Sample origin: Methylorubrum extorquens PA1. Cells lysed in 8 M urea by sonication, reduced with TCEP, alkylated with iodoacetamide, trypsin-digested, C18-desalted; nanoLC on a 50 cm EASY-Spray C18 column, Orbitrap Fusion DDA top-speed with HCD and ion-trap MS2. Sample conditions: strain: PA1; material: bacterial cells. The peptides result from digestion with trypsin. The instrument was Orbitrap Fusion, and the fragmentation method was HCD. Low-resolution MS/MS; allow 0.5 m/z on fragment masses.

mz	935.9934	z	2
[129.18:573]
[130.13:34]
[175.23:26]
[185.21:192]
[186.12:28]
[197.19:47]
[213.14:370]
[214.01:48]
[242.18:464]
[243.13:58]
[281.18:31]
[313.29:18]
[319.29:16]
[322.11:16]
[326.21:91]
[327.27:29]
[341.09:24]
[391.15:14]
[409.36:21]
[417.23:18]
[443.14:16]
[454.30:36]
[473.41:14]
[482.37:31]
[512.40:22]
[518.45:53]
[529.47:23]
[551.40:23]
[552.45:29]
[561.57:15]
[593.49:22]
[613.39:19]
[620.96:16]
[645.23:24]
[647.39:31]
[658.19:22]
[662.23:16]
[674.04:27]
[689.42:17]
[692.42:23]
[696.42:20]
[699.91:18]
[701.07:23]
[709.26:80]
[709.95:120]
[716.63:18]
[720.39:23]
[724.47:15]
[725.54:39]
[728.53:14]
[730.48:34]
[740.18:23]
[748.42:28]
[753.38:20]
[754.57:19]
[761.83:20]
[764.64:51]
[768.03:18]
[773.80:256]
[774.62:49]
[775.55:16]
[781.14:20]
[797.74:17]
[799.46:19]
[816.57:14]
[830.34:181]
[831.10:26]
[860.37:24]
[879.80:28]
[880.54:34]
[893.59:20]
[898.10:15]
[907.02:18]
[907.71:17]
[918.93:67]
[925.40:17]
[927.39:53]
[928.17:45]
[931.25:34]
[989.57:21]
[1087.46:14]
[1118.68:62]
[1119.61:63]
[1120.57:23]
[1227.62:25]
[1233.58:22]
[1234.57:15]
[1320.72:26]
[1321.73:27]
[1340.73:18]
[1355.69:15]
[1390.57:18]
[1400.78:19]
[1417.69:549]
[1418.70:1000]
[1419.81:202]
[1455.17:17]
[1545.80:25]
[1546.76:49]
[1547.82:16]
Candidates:
1. LVLKPSDEEVNETLER (very high, 99%)
Mods: none; Formula: C80H135N21O30; Error: +2.1 ppm; Bond coverage: 11 of 15; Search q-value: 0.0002; Protein match: Trigger factor (tig, A9W5F4); Residues: 138-153; Protein's organism: Methylorubrum extorquens; Neutral mass: 1869.972 Da; Stretches of unproven order: L1-V2, V10-N11, T13-E15
Fragment assignments:
ion	m/z
y1	175.23
a2	185.21
b2	213.14
b3	326.21
b4	454.30
y4	518.45
b5	551.40
y5	647.39
a7	725.54
b7	753.38
y13 2+	773.80
y14 2+	830.34
y7	860.37
y8	989.57
y9	1118.68
y10	1233.58
y10 13C	1234.57
y11	1320.72
y11 13C	1321.73
y12	1417.69
y13	1545.80